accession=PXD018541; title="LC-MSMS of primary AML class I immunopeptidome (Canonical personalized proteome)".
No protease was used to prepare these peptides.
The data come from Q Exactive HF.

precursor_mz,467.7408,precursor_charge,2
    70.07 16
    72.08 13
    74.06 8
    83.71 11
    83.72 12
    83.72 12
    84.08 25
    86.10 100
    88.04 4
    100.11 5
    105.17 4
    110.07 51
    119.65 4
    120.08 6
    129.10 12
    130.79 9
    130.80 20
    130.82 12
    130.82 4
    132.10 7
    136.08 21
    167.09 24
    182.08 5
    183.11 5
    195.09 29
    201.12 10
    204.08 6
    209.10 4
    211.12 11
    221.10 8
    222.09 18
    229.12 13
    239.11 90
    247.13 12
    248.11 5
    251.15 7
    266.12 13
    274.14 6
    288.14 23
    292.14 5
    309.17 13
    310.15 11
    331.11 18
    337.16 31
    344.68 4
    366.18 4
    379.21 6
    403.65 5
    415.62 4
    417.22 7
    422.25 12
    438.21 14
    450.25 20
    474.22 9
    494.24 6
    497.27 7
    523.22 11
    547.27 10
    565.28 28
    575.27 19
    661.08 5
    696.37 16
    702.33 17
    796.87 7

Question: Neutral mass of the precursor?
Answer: 933.467 Da; that is (m/z − 1.00728) times 2.

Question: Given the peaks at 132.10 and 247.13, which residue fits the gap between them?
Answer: gap=115.03; residue=aspartate (D); residue mass=115.03

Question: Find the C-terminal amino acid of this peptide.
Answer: Leucine or isoleucine, i.e. L/I.

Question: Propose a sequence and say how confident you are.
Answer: THAGAHLDL
Conf.: secure
Lower-ranked matches: -

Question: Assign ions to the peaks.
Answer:
m/z 74.06: a(1)
m/z 86.10: Imm-L/I
m/z 88.04: Imm-D
m/z 110.07: Imm-H
m/z 132.10: y(1)
m/z 209.10: int HA
m/z 211.12: a(2)
m/z 221.10: b(2)-H2O
m/z 229.12: y(2)-H2O
m/z 239.11: b(2)
m/z 247.13: y(2)
m/z 251.15: int HL
m/z 266.12: int HAG
m/z 288.14: b(6)++
m/z 292.14: b(3)-H2O
m/z 310.15: b(3)
m/z 337.16: int HAGA
m/z 344.68: b(7)++
m/z 366.18: int HLD
m/z 379.21: int GAHL
m/z 417.22: y(8)++
m/z 438.21: b(5)
m/z 497.27: y(4)
m/z 547.27: a(6)
m/z 575.27: b(6)
m/z 696.37: y(7)